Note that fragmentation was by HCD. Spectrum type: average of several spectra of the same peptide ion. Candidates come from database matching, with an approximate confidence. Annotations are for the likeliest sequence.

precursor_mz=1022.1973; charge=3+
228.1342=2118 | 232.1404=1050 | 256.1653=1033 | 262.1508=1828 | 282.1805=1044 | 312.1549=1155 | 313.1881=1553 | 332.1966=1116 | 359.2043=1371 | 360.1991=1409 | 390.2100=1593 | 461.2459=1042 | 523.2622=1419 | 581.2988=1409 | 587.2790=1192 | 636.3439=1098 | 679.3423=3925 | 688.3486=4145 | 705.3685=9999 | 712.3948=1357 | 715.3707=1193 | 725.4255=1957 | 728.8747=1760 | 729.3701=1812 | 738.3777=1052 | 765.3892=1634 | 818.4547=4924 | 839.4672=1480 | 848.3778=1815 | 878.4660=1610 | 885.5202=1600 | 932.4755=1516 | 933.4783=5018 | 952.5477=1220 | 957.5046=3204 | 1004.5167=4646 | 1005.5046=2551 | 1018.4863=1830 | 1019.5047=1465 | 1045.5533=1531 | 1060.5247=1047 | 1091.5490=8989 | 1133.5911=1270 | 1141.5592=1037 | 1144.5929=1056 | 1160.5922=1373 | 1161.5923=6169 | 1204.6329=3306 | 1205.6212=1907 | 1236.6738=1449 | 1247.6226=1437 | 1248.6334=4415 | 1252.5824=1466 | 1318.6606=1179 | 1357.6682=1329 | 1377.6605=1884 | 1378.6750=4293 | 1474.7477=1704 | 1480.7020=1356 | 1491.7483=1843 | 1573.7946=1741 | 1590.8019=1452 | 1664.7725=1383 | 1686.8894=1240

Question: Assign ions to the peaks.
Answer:
y2: 262.1508
int QLA: 313.1881
b3: 390.2100
y4: 461.2459
b12-H2O^2: 679.3423
b12^2: 688.3486
y6: 705.3685
b13-H2O^2: 728.8747
b13-NH3^2: 729.3701
y7: 818.4547
b8: 932.4755
y8: 933.4783
y9: 1004.5167
y9 13C: 1005.5046
b9: 1045.5533
y10: 1091.5490
b10: 1160.5922
y11: 1204.6329
y11 13C: 1205.6212
b12-H2O: 1357.6682
y12: 1378.6750
b13: 1474.7477
y13: 1491.7483
b14: 1573.7946
y14: 1590.8019
b15: 1686.8894

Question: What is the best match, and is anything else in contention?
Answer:
  KFNQLATEIDNTVVLC(+71.04)ISADLPFAQSR | 99%

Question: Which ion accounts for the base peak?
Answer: mz=705.3685; ion=y6; description=the last 6 residues (PFAQSR), charge 1+

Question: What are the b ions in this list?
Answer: b3, b8, b9, b10, b12, b13, b14 and b15.

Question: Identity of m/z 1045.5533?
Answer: m/z 1045.5533 is due to b9, that is, the first 9 residues (KFNQLATEI), charge 1+.

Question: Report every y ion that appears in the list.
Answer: y2, y4, y6, y7, y8, y9, y10, y11, y12, y13 and y14.